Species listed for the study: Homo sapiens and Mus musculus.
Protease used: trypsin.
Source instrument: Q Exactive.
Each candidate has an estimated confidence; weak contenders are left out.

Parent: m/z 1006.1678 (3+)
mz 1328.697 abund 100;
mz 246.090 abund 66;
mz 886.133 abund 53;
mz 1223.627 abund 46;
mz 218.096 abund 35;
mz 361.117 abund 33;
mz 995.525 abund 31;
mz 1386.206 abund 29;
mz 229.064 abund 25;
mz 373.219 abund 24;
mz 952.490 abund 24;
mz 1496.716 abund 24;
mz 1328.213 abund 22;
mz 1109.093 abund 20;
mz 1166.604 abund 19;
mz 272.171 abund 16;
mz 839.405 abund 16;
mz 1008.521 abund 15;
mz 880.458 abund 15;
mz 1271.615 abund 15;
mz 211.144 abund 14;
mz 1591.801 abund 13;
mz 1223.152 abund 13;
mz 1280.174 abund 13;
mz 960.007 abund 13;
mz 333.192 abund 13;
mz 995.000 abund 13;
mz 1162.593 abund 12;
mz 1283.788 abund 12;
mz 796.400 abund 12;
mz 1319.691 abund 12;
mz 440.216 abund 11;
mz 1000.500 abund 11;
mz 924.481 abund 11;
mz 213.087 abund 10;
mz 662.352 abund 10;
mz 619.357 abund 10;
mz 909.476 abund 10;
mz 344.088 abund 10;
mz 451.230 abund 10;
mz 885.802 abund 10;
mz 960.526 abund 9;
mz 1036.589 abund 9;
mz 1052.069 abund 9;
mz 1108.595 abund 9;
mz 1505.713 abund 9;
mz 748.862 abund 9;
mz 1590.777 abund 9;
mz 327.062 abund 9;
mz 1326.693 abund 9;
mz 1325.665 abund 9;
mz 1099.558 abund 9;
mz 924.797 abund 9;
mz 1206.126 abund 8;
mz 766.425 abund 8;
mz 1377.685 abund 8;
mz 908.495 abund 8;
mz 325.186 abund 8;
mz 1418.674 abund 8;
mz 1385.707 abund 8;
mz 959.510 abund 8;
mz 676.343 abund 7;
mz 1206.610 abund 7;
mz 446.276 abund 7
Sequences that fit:
* NMDPLNDNIATLLHQ[+0.9840]SSDKFVSELWK, good, 95%
Modified residues: deamidation on Q15
Elemental formula: C133H206N34O44S
Monoisotopic mass: 3015.4648 Da
Precursor error: +5.6 ppm
Explained intensity: 63%
Bonds covered: 17 of 25
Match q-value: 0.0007
Observed mass: 3015.482 Da
Residues whose order the peaks leave open: N1-M2, H14-Q15, S16-D18, F20-V21, S22-E23, W25-K26
Identified fragments:
1328.697	y23²⁺
246.090	b2
886.133	y23³⁺
1223.627	y21²⁺
218.096	a2
361.117	b3
995.525	y17²⁺
1386.206	y24²⁺
229.064	b2-NH3
1109.093	y19²⁺
1166.604	y20²⁺
211.144	PL internal
1591.801	y13
1280.174	y22²⁺
960.007	y16²⁺
333.192	y2
796.400	y13²⁺
1319.691	y23-H2O²⁺
440.216	DPLN internal
1000.500	parent-NH3³⁺
924.481	y24³⁺
213.087	DP internal
662.352	y5
909.476	y15²⁺
344.088	b3-NH3
1036.589	y8
1052.069	y18²⁺
1325.665	y11
1377.685	y24-NH3²⁺
908.495	y7
446.276	y3